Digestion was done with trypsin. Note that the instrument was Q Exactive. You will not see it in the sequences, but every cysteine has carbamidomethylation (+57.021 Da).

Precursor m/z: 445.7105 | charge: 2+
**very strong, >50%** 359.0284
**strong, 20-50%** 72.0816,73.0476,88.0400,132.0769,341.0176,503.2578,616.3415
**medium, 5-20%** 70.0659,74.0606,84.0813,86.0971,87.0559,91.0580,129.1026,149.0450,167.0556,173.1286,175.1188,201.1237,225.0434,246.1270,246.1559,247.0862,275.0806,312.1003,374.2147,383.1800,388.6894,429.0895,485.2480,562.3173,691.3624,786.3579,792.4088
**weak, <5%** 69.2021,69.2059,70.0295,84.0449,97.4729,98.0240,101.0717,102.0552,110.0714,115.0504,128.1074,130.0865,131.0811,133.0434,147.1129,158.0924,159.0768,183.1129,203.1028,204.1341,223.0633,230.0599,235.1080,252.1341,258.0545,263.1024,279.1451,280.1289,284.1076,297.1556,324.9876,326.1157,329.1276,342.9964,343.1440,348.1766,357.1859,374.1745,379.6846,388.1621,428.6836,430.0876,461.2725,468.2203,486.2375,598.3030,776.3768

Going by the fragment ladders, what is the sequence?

The precursor m/z of 445.7105 at charge 2+ translates to a neutral mass of 889.406 Da.

Series: y; read from: C-terminus; start: water plus a proton (19.018):
y1 175.1188: +156.1010 = R
y2 246.1559: +71.0371 = A
y3 374.2147: +128.0588 = Q
y4 503.2578: +129.0431 = E
y5 616.3415: +113.0837 = L/I
y6 776.3768: +160.0353 = C(+57.02)
Mass difference, last y ion to MH+: 114.04 = N

b series, reading in from the N-terminus, initial value a proton (1.007):
b2 275.0806: +274.0733 = possibly C(+57.02) + N
b3 388.1621: +113.0815 = L/I

Result: NCLEQAR, 889.408 Da (calculated). The steps do not tell L from I, so the letters chosen there are not shown by the ladders.

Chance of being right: 0.99
Matched peaks: E-H2O immonium at 84.0449, L/I immonium at 86.0971, a1 at 87.0559, Q immonium at 101.0717, E immonium at 102.0552, C(cam) immonium at 133.0434, y1-NH3 at 158.0924, y1 at 175.1188, y2 at 246.1559, a2 at 247.0862, y4++ at 252.1341, b2-NH3 at 258.0545, b2 at 275.0806, y3-NH3 at 357.1859, y3 at 374.2147, y6-H2O++ at 379.6846, b3 at 388.1621, y6++ at 388.6894, y4-H2O at 485.2480, y4 at 503.2578, y5 at 616.3415, y6 at 776.3768